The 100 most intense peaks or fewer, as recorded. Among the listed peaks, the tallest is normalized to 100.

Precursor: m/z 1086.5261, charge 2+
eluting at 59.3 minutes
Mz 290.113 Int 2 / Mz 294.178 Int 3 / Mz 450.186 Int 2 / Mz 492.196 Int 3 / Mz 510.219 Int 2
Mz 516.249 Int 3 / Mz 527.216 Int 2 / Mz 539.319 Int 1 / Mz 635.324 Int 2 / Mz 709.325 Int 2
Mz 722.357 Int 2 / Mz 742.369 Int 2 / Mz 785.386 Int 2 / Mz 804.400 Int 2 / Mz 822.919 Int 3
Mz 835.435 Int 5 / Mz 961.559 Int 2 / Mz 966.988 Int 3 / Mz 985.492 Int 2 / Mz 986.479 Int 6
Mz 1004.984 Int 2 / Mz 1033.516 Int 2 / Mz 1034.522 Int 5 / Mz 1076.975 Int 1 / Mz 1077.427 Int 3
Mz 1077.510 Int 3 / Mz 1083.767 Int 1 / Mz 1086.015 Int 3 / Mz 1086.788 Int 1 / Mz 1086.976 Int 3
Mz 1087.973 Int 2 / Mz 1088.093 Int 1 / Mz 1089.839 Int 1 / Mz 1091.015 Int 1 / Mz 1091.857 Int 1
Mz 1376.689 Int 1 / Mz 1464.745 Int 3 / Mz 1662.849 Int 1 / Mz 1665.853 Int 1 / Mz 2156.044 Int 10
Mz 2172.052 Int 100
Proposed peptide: TTYGSPTLSDQSVLSC[Carbamidomethyl]QSLK - 90%
Chemical formula: C91H150N24O35S; Theoretical neutral mass: 2171.0416 Da; Matched intensity: 62%; Residues the ladder does not order: Y3-S5, P6-T7, L8-V13, C16-K20
Annotation: 510.22 [b5], 635.32 [y5], 722.36 [y6], 822.92 [y15-18^2], 835.44 [y7], 985.49 [y18^2], 1464.75 [y13], 1662.85 [y15], 2172.05 [parent]

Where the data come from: The sample was obtained from Flavobacterium johnsoniae. Sample conditions: medium: CYE medium. Digestion enzyme: trypsin. The data come from timsTOF Pro.